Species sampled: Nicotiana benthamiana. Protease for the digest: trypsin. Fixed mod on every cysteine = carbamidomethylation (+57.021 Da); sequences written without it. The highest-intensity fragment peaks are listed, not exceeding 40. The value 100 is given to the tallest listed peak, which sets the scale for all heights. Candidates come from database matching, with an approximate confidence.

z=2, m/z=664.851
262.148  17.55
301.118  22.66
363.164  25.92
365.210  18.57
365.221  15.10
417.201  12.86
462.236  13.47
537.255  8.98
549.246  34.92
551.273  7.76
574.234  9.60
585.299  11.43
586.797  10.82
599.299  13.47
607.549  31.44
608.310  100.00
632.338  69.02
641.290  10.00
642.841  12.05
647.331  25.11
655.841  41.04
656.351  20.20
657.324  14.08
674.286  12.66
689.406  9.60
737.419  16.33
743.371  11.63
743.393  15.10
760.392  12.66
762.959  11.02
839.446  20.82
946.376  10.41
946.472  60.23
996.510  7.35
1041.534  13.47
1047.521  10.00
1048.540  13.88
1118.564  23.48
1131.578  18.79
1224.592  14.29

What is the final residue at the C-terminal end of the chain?
It is arginine (R).

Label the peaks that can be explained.
262.148 y2, 365.221 b4-H2O, 462.236 y4, 551.273 y10-NH3++, 599.299 y11-H2O++, 608.310 y11++, 632.338 y6, 655.841 parent-H2O++, 656.351 parent-NH3++, 743.371 y7-NH3, 760.392 y7, 946.472 y8, 996.510 b9, 1047.521 y9, 1118.564 y10

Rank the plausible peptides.
IPATWQGIEASR
P(correct): 99%

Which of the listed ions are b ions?
b9.

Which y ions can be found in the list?
y2, y4, y6, y7, y8, y9, y10 and y11.